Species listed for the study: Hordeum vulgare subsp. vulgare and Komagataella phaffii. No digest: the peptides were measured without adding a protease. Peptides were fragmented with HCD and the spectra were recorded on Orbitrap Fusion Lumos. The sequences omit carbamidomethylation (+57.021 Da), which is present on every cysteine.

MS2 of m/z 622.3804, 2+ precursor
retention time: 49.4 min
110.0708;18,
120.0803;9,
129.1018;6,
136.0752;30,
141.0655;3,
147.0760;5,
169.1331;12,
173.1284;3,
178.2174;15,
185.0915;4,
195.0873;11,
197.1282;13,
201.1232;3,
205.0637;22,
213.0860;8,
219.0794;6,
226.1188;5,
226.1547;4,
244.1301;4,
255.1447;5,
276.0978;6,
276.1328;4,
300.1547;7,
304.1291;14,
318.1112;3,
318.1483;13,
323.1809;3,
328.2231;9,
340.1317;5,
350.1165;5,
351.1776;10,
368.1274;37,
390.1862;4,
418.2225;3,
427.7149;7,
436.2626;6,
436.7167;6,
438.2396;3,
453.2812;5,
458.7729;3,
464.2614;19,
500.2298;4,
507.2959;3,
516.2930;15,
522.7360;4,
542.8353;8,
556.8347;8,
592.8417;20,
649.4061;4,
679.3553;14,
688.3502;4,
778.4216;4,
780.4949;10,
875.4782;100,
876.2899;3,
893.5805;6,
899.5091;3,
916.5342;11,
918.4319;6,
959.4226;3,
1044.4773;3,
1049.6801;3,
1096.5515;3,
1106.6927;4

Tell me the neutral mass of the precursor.
Using (m/z − 1.00728) × 2, the mass is 1242.746 Da.

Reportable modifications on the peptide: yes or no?
No, none.

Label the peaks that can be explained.
328.2231 → y(3)
780.4949 → y(7)
893.5805 → y(8)
1049.6801 → y(10)
1106.6927 → y(11)
195.0873 → b(2)
351.1776 → b(4)
464.2614 → b(5)
916.5342 → b(9)
458.7729 → b(9)^2
507.2959 → b(10)^2
556.8347 → b(11)^2
899.5091 → b(9)-17
323.1809 → a(4)
110.0708 → immonium H

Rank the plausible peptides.
HGGVIPKINPVL - almost certain, 99%

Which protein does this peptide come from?
Histone H2A (A0A8I6XLD0, Hordeum vulgare), residues 116 to 127; number of other genes with the same peptide: 2.

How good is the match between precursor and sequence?
A theoretical m/z of 622.3797 puts the error at +1.1 ppm.

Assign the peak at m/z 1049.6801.
The m/z 1049.6801 peak is y(10), meaning the last 10 residues (GVIPKINPVL), charge 1+.

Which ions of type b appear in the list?
b2, b4, b5, b9, b10 and b11.